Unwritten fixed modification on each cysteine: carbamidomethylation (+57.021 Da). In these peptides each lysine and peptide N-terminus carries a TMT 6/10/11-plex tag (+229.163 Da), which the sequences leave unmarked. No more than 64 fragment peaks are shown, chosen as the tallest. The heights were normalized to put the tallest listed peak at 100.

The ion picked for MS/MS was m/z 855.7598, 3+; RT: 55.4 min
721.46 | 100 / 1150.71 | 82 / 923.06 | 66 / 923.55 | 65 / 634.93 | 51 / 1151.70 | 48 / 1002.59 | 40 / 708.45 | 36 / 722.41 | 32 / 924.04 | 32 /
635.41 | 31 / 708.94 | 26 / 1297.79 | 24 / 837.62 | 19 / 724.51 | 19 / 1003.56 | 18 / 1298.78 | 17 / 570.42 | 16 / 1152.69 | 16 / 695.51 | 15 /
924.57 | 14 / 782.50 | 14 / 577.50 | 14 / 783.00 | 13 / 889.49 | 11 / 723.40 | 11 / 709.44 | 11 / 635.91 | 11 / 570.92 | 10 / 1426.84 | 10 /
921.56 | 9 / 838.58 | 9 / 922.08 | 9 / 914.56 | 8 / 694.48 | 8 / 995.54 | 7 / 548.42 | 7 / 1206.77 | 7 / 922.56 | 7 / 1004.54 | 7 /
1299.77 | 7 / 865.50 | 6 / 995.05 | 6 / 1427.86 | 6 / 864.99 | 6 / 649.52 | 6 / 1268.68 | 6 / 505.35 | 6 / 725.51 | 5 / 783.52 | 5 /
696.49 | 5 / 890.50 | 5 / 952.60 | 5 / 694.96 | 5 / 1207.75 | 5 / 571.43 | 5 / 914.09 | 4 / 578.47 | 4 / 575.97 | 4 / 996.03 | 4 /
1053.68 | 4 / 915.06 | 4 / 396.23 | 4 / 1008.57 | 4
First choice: N(deam)CTDPAIHEFPTDLFSNK (confidence 95%)
Modified residues: deamidation on N1
Calculated monoisotopic mass: 2564.2623 Da
Mass error: -1.8 ppm
Explained intensity: 65%
Bonds covered: 12 of 17
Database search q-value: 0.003
Measured neutral mass: 2564.258 Da
Fragment matches: 577.50 = y3, 724.51 = y4, 837.62 = y5, 952.60 = y6, 1053.68 = y7, 1150.71 = y8, 575.97 = y8(2+), 1297.79 = y9, 649.52 = y9(2+), 1426.84 = y10, 782.50 = y11(2+), 923.06 = y14(2+), 505.35 = b2, 721.46 = b4, 889.49 = b6, 1002.59 = b7, 570.42 = b8(2+), 1268.68 = b9, 634.93 = b9(2+), 708.45 = b10(2+), 864.99 = b13(2+), 921.56 = b14(2+), 995.05 = b15(2+), 914.09 = y14-H2O(2+), 722.41 = b4 M+1, 725.51 = y4 M+1, 838.58 = y5 M+1, 890.50 = b6 M+1, 1003.56 = b7 M+1, 1151.70 = y8 M+1, 1298.78 = y9 M+1, 1427.86 = y10 M+1

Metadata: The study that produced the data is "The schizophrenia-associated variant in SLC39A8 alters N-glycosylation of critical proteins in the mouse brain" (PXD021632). Sample details: organism: Mus musculus; material: cerebral cortex; time: adult; extract: N-glycopeptides (HILIC and multi-lectin enrichment, PNGase F deglycosylated); fraction: 8. The sample was digested using trypsin. Spectra were recorded on Orbitrap Fusion Lumos using CID fragmentation. MS2 resolution: low (0.5 m/z tolerance).